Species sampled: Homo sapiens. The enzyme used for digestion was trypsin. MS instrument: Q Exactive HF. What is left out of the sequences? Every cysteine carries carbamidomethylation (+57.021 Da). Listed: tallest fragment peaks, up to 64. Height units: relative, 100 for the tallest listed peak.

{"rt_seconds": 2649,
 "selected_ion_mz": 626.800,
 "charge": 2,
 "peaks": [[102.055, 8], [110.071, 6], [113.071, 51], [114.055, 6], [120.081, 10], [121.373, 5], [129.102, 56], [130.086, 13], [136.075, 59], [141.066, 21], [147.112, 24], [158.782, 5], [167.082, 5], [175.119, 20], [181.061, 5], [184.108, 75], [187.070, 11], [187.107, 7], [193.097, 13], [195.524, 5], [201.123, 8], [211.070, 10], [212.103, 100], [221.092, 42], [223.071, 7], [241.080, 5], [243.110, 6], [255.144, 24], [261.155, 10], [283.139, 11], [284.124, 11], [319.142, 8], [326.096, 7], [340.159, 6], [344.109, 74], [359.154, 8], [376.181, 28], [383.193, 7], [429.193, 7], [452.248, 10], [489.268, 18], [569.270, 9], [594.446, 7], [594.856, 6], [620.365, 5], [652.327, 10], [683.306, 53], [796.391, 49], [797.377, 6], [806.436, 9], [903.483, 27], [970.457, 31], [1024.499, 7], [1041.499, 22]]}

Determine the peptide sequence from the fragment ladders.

Precursor record: m/z 626.800 | charge 2+ | neutral mass 1251.585 Da.

For the y series, read from the C-terminus and start from water plus a proton (19.018):
y1 147.112: +128.094 = K
y3 376.181: +229.069 = a gap that may be D + N (this step gives no order)
y4 489.268: +113.087 = L/I
y5 652.327: +163.059 = Y
y? 970.457: +318.130 = a stretch that the mass alone does not identify
y? 1041.499: +71.042 = A
The gap from the last y ion to the whole peptide (MH+) is 211.09, which corresponds to a gap that may be N + P (this step gives no order)

The b ions, taken from the N-terminus, build up from a proton (1.007):
b1 141.066: +140.059 = N with the terminal +26.02
b2 212.103: +71.037 = A
b3 283.139: +71.036 = A
b4 340.159: +57.020 = G

Across the two ladders, b 340.159 to the complement of y 652.327: 261.11 = a gap that may be F + N (this step gives no order)

From these steps alone: [Delta:H(2)C(2)]-NAAG{261.11}YL{229.069}K. L stands for leucine or isoleucine, which have the same mass.

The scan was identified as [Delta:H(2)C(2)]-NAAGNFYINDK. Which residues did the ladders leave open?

NF weighs 261.111, for the gap of 261.11.
ND weighs 229.070, for the gap of 229.069.
The whole peptide comes to 1251.588 Da, against 1251.585 measured.

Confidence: probable, 90%
Fragment assignments: y1 +K 147.112 | y3 +ND 376.181 | y4 +I 489.268 | y5 +Y 652.327 | y8 +GNF 970.457 | y9 +A 1041.499 | b1 +[Delta:H(2)C(2)]-N 141.066 | b2 +A 212.103 | b3 +A 283.139 | b4 +G 340.159 | y1-H2O 129.102 | y1-NH3 130.086 | y3-NH3 359.154 | a1 113.071 | a2 184.108 | a3 255.144 | int. AGN 243.110 | int. GNF 319.142 | imm(F) 120.081 | imm(Y) 136.075